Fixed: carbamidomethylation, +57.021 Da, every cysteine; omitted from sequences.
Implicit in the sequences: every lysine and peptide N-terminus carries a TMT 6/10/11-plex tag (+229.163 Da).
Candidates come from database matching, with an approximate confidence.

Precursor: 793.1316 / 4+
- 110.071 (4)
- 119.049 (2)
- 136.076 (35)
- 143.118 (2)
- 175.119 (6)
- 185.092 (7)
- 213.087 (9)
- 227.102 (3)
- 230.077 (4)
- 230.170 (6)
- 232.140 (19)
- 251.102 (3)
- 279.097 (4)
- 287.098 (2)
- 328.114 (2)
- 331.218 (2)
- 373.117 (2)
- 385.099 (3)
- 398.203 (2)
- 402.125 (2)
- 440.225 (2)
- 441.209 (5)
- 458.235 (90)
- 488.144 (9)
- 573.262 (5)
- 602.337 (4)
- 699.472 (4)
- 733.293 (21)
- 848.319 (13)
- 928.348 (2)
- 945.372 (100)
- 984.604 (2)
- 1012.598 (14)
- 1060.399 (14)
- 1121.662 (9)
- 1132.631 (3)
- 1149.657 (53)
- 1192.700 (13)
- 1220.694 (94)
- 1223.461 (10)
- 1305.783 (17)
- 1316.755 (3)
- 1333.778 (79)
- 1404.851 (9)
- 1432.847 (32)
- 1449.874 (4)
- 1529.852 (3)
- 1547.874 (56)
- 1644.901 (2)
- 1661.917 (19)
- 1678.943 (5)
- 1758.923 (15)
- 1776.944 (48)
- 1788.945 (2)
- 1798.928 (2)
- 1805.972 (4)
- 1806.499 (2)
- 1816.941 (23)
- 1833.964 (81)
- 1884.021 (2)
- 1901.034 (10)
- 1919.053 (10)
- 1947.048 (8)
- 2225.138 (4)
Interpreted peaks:
175.119: y1
232.140: y2
458.235: y4
573.262: y5
733.293: y6
848.319: y7
945.372: y8
1060.399: y9
1223.461: y10
331.218: b1
699.472: b4
1012.598: b7
1149.657: b8
1220.694: b9
1333.778: b10
1432.847: b11
1547.874: b12
1661.917: b13
1776.944: b14
1833.964: b15
1947.048: b16
2225.138: b18
440.225: y4-H2O
441.209: y4-NH3
928.348: y8-NH3
1132.631: b8-NH3
602.337: b9-NH3^2
1316.755: b10-NH3
1529.852: b12-H2O
1644.901: b13-NH3
1758.923: b14-H2O
1816.941: b15-NH3
984.604: a7
1121.662: a8
1192.700: a9
1305.783: a10
1404.851: a11
1805.972: a15
1919.053: a16
185.092: int PS
213.087: int DP
227.102: int PE
230.077: int DN
251.102: int YD-CO
279.097: int YD
287.098: int NDG
328.114: int DPD
373.117: int PDC
402.125: int DNDG
488.144: int DPDC
110.071: imm H
136.076: imm Y
230.170: whole tag
Candidate: TLVRPSEHALVDNDGLYDPDCDPEGR
ID confidence: 0.99
Formula: C131[13C]4H210N37[15N]O48S
Calculated monoisotopic mass: 3168.4985 Da
Error: -0.4 ppm
Explained intensity: 97%
Bond coverage: 20 of 25
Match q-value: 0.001
Species: Homo sapiens

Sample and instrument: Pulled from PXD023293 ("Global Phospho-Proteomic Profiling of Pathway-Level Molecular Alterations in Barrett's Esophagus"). Taxonomy: Homo sapiens. Recorded for this sample: material: esophageal biopsy; multiplexed: Barrett's esophagus, paired adjacent normal and non-Barrett's control biopsies. For digestion, trypsin was used. The instrument used was Q Exactive HF-X. Where isotope peaks gave a fragment's charge, it was converted to its singly charged m/z.